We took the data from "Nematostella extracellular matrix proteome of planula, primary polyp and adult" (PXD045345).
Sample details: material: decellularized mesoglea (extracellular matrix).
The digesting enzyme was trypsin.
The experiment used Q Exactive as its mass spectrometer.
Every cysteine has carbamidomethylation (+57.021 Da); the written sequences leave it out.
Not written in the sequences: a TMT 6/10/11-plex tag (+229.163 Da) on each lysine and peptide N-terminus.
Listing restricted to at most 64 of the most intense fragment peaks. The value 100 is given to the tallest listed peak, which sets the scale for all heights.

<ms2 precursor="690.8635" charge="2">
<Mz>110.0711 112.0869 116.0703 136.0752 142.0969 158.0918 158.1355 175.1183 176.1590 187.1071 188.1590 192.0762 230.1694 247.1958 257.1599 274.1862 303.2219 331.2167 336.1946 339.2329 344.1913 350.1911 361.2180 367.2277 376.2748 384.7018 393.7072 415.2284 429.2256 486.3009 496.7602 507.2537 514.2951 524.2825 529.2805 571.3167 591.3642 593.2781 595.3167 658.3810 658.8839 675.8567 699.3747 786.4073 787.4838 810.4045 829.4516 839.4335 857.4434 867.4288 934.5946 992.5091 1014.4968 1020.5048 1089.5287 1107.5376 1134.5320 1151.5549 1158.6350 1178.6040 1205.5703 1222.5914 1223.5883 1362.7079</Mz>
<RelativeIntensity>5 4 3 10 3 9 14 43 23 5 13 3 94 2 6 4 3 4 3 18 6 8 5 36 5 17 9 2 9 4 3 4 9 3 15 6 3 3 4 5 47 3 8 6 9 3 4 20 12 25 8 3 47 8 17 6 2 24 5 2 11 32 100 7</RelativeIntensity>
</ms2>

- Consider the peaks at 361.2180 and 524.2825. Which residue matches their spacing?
  Gap: 163.0645 | Match: tyrosine (Y) | Residue mass: 163.0633

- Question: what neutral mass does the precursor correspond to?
  1379.712 Da [(m/z − 1.00728) × 2].

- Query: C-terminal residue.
  It is arginine (R).

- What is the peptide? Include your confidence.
  HFGQSAYSVR - secure, 99%

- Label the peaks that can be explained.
  110.0711  immonium H
112.0869  immonium R-NH3
136.0752  immonium Y
158.0918  y(1)-NH3
175.1183  y(1)
187.1071  internal-SV
230.1694  intact tag
257.1599  y(2)-NH3
274.1862  y(2)
339.2329  a(1)
344.1913  y(3)-NH3
361.2180  y(3)
367.2277  b(1)
384.7018  b(5)-H2O++
393.7072  b(5)++
429.2256  b(6)++
486.3009  a(2)
507.2537  y(4)-NH3
514.2951  b(2)
524.2825  y(4)
571.3167  b(3)
595.3167  y(5)
699.3747  b(4)
786.4073  b(5)
810.4045  y(7)
829.4516  a(6)
839.4335  b(6)-H2O
857.4434  b(6)
867.4288  y(8)
992.5091  a(7)
1014.4968  y(9)
1020.5048  b(7)
1089.5287  b(8)-H2O
1107.5376  b(8)